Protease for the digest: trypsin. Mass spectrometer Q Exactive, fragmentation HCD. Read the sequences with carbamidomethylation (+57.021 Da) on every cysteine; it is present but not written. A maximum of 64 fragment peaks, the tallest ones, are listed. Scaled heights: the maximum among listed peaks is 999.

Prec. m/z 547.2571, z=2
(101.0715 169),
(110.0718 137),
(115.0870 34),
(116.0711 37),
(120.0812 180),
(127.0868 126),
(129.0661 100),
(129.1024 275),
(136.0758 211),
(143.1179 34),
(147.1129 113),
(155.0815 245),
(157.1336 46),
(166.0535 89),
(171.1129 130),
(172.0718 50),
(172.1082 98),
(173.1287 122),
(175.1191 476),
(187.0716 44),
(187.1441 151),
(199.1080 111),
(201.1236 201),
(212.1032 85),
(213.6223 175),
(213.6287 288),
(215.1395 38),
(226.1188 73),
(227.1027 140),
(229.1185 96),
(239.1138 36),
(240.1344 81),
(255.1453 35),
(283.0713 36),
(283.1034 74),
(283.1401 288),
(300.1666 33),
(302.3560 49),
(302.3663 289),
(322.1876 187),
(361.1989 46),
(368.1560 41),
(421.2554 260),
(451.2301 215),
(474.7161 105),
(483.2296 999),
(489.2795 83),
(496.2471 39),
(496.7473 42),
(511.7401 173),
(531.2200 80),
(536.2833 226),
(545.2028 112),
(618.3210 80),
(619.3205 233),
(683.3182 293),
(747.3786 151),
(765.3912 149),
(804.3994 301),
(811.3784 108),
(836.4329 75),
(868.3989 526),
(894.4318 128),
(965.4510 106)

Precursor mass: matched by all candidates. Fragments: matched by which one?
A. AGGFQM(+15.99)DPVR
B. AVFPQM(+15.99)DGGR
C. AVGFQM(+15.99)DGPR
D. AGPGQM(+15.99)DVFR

AGPGQM(+15.99)DVFR, choice D.

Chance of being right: 0.99
What each peak is: y1 = 175.1191; y2 = 322.1876; y3 = 421.2554; y4 = 536.2833; y5 = 683.3182; y6 = 811.3784; y7 = 868.3989; y8 = 965.4510; y8^2+ = 483.2296; y9^2+ = 511.7401; b2 = 129.0661; b3 = 226.1188; b4 = 283.1401; y5-CH4SO = 619.3205; y6-CH4SO = 747.3786; y7-CH4SO = 804.3994; y8-CH4SO^2+ = 451.2301; y8-NH3^2+ = 474.7161; a2 = 101.0715; a4 = 255.1453; int GP-CO = 127.0868; int GP = 155.0815; int GPG = 212.1032; int PGQM(+15.99)D = 545.2028; F immonium = 120.0812